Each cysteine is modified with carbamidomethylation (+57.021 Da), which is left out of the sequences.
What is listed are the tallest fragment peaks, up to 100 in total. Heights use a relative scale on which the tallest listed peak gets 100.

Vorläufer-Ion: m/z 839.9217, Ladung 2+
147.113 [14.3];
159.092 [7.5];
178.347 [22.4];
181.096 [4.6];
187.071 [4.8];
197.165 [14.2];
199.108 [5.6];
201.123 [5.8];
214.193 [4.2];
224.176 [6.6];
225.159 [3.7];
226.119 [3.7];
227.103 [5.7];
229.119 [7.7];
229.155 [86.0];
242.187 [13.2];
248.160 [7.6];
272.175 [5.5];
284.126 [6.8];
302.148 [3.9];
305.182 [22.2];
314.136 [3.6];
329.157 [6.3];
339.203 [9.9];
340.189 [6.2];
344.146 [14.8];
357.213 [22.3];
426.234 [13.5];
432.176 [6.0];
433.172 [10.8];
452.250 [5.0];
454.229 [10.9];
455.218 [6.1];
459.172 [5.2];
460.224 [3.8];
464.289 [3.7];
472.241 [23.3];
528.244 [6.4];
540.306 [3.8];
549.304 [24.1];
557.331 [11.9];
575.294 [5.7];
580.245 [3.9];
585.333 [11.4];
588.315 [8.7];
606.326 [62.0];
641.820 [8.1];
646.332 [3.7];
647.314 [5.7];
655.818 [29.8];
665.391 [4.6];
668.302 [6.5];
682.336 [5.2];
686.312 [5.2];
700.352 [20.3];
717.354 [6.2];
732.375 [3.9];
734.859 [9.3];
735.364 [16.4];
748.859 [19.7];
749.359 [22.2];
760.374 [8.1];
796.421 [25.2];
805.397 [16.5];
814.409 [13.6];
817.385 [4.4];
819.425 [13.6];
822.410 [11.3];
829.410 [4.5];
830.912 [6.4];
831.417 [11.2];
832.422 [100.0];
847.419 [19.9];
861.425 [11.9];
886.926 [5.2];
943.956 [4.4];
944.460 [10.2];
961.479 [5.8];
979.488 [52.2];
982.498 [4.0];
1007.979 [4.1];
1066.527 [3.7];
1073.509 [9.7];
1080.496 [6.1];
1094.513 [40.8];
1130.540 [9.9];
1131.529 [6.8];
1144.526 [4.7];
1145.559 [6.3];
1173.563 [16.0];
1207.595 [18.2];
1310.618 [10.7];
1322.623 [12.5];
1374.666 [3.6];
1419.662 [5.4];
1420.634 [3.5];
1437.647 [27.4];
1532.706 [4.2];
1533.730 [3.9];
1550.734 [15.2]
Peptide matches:
- KLDDIDFPEGPFGTK, 99%
Calculated monoisotopic mass: 1677.8250 Da; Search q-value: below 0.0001; Measured neutral mass: 1677.829 Da; Residues whose order the peaks leave open: none
Assignments: 147.11 [y1], 187.07 [int(EG)], 199.11 [int(PE-CO)], 201.12 [int(LD-CO)], 214.19 [a2], 224.18 [b2-H2O], 225.16 [b2-NH3], 227.10 [int(PE)], 229.12 [int(LD)], 242.19 [b2], 248.16 [y2], 284.13 [int(PEG)], 302.15 [int(GPF)], 305.18 [y3], 339.20 [b3-H2O], 340.19 [b3-NH3], 344.15 [int(LDD)], 357.21 [b3], 452.25 [y4], 454.23 [b4-H2O], 455.22 [b4-NH3], 459.17 [int(DDID)], 472.24 [b4], 528.24 [int(PEGPF)], 549.30 [y5], 557.33 [a5], 585.33 [b5], 588.32 [y6-H2O], 606.33 [y6], 682.34 [b6-H2O], 700.35 [b6], 717.35 [y7-H2O], 735.36 [y7], 814.41 [y8-H2O], 819.43 [a7], 829.41 [b7-H2O], 830.91 [prec-H2O^2+], 831.42 [prec-NH3^2+], 832.42 [y8], 847.42 [b7], 944.46 [b8], 961.48 [y9-H2O], 979.49 [y9], 1073.51 [b9], 1094.51 [y10], 1130.54 [b10], 1207.60 [y11], 1322.62 [y12], 1374.67 [b12], 1419.66 [y13-H2O], 1420.63 [y13-NH3], 1437.65 [y13], 1532.71 [b14], 1533.73 [y14-NH3], 1550.73 [y14]

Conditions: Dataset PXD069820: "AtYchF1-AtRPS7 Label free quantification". Organism: Arabidopsis thaliana. Sample conditions: material: whole seedlings; time: 11 days old. Digestion of the proteins employed trypsin. The peptide ions were fragmented by HCD; the mass spectrometer was Orbitrap Fusion Lumos.